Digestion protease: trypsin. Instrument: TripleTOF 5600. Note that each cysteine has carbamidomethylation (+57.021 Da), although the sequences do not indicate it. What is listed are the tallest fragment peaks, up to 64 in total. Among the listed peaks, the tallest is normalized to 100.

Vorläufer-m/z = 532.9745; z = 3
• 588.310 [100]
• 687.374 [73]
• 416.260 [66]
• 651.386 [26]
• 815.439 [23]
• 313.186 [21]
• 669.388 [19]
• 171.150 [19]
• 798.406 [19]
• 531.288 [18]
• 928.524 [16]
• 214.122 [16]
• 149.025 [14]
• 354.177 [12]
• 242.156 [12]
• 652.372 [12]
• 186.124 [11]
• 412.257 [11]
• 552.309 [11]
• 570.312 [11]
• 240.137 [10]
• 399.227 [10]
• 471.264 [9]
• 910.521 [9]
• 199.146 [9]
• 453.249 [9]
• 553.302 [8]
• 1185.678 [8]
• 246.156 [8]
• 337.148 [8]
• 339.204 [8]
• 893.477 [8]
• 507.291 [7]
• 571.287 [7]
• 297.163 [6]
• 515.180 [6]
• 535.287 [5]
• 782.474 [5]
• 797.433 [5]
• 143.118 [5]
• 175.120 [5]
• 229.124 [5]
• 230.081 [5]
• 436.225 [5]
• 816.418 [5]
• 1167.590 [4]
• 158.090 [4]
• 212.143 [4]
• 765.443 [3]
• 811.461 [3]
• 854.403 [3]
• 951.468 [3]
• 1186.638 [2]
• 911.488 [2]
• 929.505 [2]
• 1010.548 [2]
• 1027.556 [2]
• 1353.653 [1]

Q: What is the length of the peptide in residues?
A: Residues: 16.

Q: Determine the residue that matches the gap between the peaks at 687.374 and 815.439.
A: Observed difference: 128.065. Matching residue: glutamine (Q). Residue mass: 128.059.

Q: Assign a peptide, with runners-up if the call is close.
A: {"VVNVGTVLQVGDGIAR": 0.99}

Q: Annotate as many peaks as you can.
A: y1-NH3 at 158.09, a2 at 171.15, y1 at 175.12, b2 at 199.15, y2 at 246.16, b3 at 313.19, b4 at 412.26, y4 at 416.26, y5 at 531.29, b6-H2O at 552.31, b6-NH3 at 553.30, y6-NH3 at 571.29, y6 at 588.31, b7-H2O at 651.39, b7-NH3 at 652.37, b7 at 669.39, y7 at 687.37, b8-NH3 at 765.44, b8 at 782.47, y8-H2O at 797.43, y8-NH3 at 798.41, y8 at 815.44, b9 at 910.52, y9-NH3 at 911.49, y9 at 928.52, y10-NH3 at 1010.55, y12 at 1185.68

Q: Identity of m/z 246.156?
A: The ion y2 accounts for m/z 246.156: the last 2 residues (AR), charge 1+.